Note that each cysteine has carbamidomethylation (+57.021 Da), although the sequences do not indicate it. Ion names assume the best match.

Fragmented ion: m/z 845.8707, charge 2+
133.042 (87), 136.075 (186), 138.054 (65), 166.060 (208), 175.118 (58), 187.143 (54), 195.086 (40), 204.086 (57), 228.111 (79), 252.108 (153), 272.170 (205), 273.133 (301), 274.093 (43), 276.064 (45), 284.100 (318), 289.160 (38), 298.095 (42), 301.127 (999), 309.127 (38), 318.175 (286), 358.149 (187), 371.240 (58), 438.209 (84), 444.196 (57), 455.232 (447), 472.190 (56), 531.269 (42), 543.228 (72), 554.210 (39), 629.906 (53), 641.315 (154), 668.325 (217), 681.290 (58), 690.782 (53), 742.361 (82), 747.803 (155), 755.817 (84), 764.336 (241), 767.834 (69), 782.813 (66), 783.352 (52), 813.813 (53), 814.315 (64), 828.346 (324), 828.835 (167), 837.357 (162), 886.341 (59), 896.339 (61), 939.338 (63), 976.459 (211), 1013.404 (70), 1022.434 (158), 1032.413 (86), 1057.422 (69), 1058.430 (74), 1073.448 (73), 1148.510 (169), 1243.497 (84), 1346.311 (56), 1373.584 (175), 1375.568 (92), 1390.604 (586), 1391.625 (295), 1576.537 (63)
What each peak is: 136.075 [Y immonium], 195.086 [HG internal], 252.108 [HN internal], 273.133 [a2+], 301.127 [b2+], 309.127 [HGN internal], 318.175 [y3+], 358.149 [b3+], 438.209 [y4-NH3+], 444.196 [a4+], 455.232 [y4+], 472.190 [b4+], 543.228 [b5+], 641.315 [y5+], 742.361 [y6+], 755.817 [y14-NH3++], 764.336 [y14++], 837.357 [p-NH3++], 976.459 [y8+], 1032.413 [b10-H2O+], 1148.510 [y10+], 1390.604 [y13+]
Rank 1: YHGNAGDSFTWHNGK
Confidence in the match: confident
Mods: none | Chemical formula: C75H99N23O23 | Calculated mass: 1689.7284 Da | Precursor error: -0.9 ppm | Share of listed intensity explained: 53% | Backbone bonds with an ion: 10 of 14 | From protein: Angiopoietin-related protein 2 (ANGPTL2, Q9UKU9) | Protein's organism: Homo sapiens

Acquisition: Species of origin: Homo sapiens. Conditions of this sample: material: urine; method: MStern blot, Q Exactive, 75 min gradient, DDA. Digestion of the proteins employed trypsin. Fragmentation type: HCD.